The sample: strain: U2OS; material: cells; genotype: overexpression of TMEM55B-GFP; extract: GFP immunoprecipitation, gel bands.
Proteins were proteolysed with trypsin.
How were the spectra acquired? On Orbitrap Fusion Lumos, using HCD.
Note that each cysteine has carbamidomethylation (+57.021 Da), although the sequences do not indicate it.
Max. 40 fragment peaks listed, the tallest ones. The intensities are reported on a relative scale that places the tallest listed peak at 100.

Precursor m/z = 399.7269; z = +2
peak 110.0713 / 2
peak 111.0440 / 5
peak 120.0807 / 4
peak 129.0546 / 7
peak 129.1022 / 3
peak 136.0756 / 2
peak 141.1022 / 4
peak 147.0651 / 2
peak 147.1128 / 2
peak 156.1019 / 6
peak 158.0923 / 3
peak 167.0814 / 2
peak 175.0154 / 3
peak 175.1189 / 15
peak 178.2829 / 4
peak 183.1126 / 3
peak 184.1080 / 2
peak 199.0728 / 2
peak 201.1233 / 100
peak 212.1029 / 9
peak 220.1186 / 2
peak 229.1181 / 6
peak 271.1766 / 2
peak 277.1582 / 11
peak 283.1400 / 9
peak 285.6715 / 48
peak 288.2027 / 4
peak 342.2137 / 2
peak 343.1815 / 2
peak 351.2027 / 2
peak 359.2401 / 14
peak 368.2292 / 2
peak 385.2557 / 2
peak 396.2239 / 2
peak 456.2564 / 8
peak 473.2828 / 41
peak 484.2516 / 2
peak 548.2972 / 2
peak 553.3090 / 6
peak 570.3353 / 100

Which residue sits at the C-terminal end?
R (arginine).

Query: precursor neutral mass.
797.439 Da; that is (m/z − 1.00728) times 2.

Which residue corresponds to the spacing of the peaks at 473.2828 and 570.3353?
The gap amounts to 97.0525; the matching residue is proline (P) at residue mass 97.0528.

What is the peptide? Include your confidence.
DIPNAIR
Posterior probability: 99%
Other possibilities: none

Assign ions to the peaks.
158.0923 is y1-NH3, 175.1189 is y1, 184.1080 is PN-CO internal, 201.1233 is a2, 212.1029 is PN internal, 229.1181 is b2, 271.1766 is y2-NH3, 277.1582 is y5-NH3++, 283.1400 is PNA internal, 285.6715 is y5++, 288.2027 is y2, 342.2137 is y6++, 359.2401 is y3, 396.2239 is IPNA internal, 456.2564 is y4-NH3, 473.2828 is y4, 553.3090 is y5-NH3, 570.3353 is y5

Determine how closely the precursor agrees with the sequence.
Theory gives m/z 399.7271; the error is then -0.4 ppm.

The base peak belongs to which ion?
That peak, m/z 201.1233, is a2: the first 2 residues (DI), charge 1+, minus CO.

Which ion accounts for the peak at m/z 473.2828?
Assignment for m/z 473.2828: y4, i.e. the last 4 residues (NAIR), charge 1+.